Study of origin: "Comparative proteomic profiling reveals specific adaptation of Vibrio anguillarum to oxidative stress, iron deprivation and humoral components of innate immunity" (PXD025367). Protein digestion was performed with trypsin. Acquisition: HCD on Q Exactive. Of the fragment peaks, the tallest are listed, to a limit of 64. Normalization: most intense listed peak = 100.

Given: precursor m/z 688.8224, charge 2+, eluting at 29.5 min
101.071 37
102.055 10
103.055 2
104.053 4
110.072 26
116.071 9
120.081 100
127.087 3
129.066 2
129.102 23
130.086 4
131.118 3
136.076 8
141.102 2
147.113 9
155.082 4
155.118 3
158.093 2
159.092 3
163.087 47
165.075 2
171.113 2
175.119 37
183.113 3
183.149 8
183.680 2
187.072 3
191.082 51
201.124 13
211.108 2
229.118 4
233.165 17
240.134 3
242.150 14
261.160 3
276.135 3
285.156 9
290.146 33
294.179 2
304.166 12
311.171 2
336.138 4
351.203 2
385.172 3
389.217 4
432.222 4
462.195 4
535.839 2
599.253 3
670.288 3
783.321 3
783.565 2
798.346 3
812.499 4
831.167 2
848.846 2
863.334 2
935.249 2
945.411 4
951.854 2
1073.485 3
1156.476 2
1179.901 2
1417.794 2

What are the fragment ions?
101.071 → imm Q
110.072 → imm H
120.081 → imm F
158.093 → y1-NH3
163.087 → a1
175.119 → y1
191.082 → b1
242.150 → IQ internal
276.135 → QF internal
290.146 → y2
304.166 → b2
389.217 → IQF internal
432.222 → b3
462.195 → y4
599.253 → y5
670.288 → y6
798.346 → y7
945.411 → y8
1073.485 → y9

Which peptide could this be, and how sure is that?
[+43.0058]-FIQFQAHGDDR, probability 90%

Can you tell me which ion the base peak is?
The peak at m/z 120.081 is assigned to imm F, which represents the immonium ion of phenylalanine.

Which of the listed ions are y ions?
y1, y2, y4, y5, y6, y7, y8 and y9.

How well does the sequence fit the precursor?
Compared with the calculated m/z (688.8207), the error amounts to +2.4 ppm.